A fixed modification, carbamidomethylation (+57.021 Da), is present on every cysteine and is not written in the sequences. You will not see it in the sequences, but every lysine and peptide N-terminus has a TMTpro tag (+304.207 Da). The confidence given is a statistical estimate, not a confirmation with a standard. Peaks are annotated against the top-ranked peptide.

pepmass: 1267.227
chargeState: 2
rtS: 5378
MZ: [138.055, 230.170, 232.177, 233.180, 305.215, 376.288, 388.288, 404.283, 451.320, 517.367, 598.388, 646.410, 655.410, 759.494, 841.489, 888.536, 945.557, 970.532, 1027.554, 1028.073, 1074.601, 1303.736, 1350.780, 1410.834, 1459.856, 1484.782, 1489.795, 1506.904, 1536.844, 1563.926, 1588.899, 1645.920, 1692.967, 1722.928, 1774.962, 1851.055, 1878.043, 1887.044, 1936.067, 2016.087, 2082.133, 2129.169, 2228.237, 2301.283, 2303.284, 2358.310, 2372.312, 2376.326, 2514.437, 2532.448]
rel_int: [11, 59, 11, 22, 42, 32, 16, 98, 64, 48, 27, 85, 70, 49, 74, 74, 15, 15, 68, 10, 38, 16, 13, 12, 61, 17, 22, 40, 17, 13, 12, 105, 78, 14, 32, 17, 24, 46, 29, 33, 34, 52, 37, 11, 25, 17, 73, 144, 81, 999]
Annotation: [(451.32, "y1+"), (598.39, "y2+"), (655.41, "y3+"), (841.49, "y4+"), (970.53, "y5+"), (1027.55, "y6+"), (1459.86, "y7+"), (1588.90, "y8+"), (1645.92, "y9+"), (1774.96, "y10+"), (404.28, "b1+"), (517.37, "b2+"), (646.41, "b3+"), (759.49, "b4+"), (888.54, "b5+"), (945.56, "b6+"), (1074.60, "b7+"), (1506.90, "b8+"), (1563.93, "b9+"), (1692.97, "b10+"), (1936.07, "b12+"), (376.29, "a1+"), (305.22, "whole tag")]
Proposed peptide: VLELEGEKGEWGFK, probability 99%
Cleavages seen: 13 of 13 | Protein match: COP9 signalosome complex subunit 2 (Cops2, P61203) | Species: Rattus norvegicus | Order not shown by the fragments: none

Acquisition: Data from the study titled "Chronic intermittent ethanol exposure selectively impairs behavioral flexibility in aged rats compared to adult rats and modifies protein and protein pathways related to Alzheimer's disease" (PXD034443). The sample is from Rattus norvegicus. The sample: material: hippocampus; time: young adult (8 weeks old at start); tmt mix: ethanol gavage and water gavage rats; fraction: 6. Digestion was done with trypsin. Acquisition instrument: Q Exactive HF.